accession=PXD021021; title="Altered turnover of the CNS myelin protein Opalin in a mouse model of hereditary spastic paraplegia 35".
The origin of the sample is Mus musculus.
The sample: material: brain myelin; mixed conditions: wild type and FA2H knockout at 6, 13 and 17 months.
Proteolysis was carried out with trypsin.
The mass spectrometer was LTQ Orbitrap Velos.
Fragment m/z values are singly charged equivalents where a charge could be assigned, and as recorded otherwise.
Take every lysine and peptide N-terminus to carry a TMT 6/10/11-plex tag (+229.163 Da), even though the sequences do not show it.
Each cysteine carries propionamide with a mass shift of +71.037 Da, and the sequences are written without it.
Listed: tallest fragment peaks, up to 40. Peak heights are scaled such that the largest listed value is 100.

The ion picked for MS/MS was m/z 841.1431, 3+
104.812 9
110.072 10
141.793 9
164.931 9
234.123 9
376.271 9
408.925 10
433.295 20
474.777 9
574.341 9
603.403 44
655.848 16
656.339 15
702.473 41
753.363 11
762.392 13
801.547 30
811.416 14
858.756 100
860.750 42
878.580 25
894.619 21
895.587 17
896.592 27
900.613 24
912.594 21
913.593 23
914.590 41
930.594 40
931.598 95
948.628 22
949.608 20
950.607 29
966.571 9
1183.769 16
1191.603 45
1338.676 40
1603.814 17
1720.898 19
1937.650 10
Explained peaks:
mz,ion
110.072,immonium H
376.271,y1
433.295,y2
603.403,y4
702.473,y5
753.363,b11-17(2+)
801.547,y6
811.416,b12(2+)
900.613,y7
1183.769,y10
1191.603,b8
1338.676,b9
1603.814,b12-18
1720.898,b13
Call: TFYGLHQDFPSVVVVGLGK
Probability: 90%
Also possible: none in contention
Calculated monoisotopic mass: 2520.4146 Da
Precursor error: -2.8 ppm
Explained intensity: 34%
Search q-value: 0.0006
Observed mass: 2520.407 Da
Residues the ladder does not order: T1-D8, P10-V12, G16-L17